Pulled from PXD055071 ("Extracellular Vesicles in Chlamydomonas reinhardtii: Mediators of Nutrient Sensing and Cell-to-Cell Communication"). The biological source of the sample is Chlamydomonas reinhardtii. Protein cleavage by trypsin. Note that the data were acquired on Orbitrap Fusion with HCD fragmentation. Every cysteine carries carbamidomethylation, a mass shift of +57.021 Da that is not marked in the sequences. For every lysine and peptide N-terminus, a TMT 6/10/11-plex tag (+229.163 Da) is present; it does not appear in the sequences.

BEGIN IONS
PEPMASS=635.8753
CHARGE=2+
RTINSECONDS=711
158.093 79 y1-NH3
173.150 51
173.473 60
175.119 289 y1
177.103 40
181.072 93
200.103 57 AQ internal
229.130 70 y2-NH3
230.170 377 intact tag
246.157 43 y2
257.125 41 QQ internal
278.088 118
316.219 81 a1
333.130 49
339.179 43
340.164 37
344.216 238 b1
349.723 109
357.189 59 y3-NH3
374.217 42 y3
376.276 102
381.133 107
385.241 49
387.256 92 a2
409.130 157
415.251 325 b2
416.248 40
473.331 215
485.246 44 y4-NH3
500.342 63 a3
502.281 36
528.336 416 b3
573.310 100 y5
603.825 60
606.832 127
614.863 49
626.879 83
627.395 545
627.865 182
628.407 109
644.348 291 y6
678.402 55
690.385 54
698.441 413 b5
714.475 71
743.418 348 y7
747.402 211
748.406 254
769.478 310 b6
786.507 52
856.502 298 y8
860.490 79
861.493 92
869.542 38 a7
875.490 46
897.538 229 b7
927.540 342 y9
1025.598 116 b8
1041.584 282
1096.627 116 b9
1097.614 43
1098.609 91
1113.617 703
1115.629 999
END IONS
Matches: {"NALVAAQQAR": "almost certain"}
PTMs: only the fixed ones | Calculated mass: 1269.7356 Da | Precursor error: +0.3 ppm | Intensity explained: 47% | Bonds covered: 9 of 9 | Order taken from the database: none